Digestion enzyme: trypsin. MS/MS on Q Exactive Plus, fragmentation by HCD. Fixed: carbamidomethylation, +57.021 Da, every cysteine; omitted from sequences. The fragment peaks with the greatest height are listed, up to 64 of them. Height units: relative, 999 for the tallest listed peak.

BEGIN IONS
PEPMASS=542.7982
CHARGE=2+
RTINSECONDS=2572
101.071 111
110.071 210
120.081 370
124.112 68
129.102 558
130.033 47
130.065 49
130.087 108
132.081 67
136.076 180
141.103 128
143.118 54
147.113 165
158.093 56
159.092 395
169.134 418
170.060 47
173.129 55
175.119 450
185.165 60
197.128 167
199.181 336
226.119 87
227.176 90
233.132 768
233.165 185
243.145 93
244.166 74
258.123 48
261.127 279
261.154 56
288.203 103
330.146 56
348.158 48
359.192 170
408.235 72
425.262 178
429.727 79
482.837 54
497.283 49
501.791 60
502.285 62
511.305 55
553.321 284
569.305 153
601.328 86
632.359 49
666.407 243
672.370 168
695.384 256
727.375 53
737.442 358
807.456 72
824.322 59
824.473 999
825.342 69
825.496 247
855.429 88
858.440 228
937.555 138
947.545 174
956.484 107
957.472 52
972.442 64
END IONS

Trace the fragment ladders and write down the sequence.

Converting the precursor at m/z 542.7982 (2+) to neutral mass gives 1083.582 Da.

y series, C-terminal end first, starting from the mass of water plus a proton (19.018):
y1 175.119: +156.101 = R
y2 288.203: +113.084 = L/I
y3 425.262: +137.059 = H
y4 553.321: +128.059 = Q
y5 666.407: +113.086 = L/I
y6 737.442: +71.035 = A
y7 824.473: +87.031 = S
y8 937.555: +113.082 = L/I
Taking the last y ion from MH+ leaves 147.03 = M(+15.99)

b ladder from the N-terminus, baseline proton = 1.007:
b2 261.127: +260.120 = possibly L/I + M(+15.99), or P + Y (order not shown)
b3 348.158: +87.031 = S

The peptide in the match is M[Oxidation]LSALQHLR, at 1083.586 Da by calculation. Note that the steps do not separate L from I.

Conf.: confident, 99%
Assigned peaks: [(101.07, "Imm-Q"), (110.07, "Imm-H"), (158.09, "y1-NH3"), (175.12, "y1"), (197.13, "b2-CH4SO"), (233.13, "a2"), (261.13, "b2"), (288.20, "y2"), (330.15, "b3-H2O"), (348.16, "b3"), (408.24, "y3-NH3"), (425.26, "y3"), (553.32, "y4"), (666.41, "y5"), (737.44, "y6"), (824.47, "y7"), (937.56, "y8")]